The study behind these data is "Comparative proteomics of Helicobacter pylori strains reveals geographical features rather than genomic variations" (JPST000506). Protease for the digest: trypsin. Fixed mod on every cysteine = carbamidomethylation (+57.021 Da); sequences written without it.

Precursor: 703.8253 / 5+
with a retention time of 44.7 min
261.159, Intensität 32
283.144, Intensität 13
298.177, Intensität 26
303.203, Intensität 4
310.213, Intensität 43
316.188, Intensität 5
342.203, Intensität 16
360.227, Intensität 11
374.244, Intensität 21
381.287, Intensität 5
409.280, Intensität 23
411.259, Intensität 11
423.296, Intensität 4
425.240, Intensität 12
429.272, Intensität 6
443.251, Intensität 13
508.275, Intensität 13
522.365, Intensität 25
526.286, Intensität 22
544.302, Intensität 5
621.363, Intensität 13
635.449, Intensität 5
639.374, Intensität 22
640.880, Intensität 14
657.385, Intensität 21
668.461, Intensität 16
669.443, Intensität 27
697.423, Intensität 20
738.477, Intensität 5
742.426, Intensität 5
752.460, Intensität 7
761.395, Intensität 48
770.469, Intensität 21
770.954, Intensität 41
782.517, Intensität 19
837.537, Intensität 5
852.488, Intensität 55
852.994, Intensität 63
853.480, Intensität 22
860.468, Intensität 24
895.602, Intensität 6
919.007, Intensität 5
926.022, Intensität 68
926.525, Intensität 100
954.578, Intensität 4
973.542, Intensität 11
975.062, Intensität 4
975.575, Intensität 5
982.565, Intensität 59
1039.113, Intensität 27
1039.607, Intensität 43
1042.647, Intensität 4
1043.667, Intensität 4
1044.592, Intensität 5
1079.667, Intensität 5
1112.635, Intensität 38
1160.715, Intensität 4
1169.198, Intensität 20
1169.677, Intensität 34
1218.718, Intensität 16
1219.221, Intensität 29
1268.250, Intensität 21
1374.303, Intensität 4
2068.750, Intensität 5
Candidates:
1. DILTTLLPLVVLFLIFYFLIVRPQRQQQK: 99%
Formula: C171H276N40O39; Precursor error: +1.6 ppm; Bonds covered: 16 of 28; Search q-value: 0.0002; Protein's organism: Helicobacter pylori; Neutral mass: 3514.090 Da; Residues the ladder does not order: D1-L3, P8-L9, I20-K29
Fragment assignments: 261.159 int LF | 298.177 int LTT-H2O | 310.213 int PLV | 316.188 int LTT | 342.203 b3 | 360.227 int VLF | 374.244 int LFL | 409.280 int PLVV | 423.296 int LPLV | 425.240 b4-H2O | 429.272 int ILTT | 443.251 b4 | 522.365 int PLVVL | 526.286 b5-H2O | 544.302 b5 | 639.374 b6-H2O | 640.880 y10++ | 657.385 b6 | 697.423 y11++ | 752.460 b7-H2O | 770.469 b7 | 770.954 y12++ | 852.488 y13++ | 852.994 y13++ M+1 | 926.022 y14++ | 926.525 y14++ M+1 | 982.565 y15++ | 1039.113 y16++ | 1039.607 y16++ M+1 | 1079.667 b10 | 1112.635 y17++ | 1160.715 b11-H2O | 1169.198 y18++ | 1218.718 y19++ | 1219.221 y19++ M+1 | 1268.250 y20++